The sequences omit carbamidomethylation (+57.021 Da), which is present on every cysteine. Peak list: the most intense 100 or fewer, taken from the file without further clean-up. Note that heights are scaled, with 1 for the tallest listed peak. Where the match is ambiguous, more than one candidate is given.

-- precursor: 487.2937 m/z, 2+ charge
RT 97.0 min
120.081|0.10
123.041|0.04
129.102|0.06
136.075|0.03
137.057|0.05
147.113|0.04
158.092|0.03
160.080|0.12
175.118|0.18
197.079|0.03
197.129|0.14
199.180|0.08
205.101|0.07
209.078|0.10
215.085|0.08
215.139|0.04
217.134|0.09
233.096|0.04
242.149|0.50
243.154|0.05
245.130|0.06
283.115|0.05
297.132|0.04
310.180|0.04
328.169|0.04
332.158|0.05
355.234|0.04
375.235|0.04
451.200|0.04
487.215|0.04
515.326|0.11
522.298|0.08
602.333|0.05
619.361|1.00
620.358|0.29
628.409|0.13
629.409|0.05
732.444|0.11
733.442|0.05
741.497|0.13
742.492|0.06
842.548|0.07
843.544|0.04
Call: GALLPFSLR
Probability correct: 0.99
Formula: C46H76N12O11
Error: -2.9 ppm
Explained intensity: 55%
Bonds covered: 5 of 8
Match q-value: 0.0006
Protein match: Exocyst complex component 2 (Exoc2, O54921)
Species: Rattus norvegicus
Precursor neutral mass: 972.573 Da
Order not shown by the fragments: G1-L3, S7-L8
Identified fragments:
175.12 → y1
375.24 → y3
522.30 → y4
619.36 → y5
310.18 → y5^2
732.44 → y6
242.15 → b3
355.23 → b4
158.09 → y1-NH3
602.33 → y5-NH3
217.13 → PF-CO internal
245.13 → PF internal
332.16 → PFS internal
120.08 → imm F
243.15 → b3 M+1
733.44 → y6 M+1

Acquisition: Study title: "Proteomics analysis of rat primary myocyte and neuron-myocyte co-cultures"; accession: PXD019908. The material is from Rattus norvegicus. The sample was digested using trypsin. What were the spectra measured on? Q Exactive.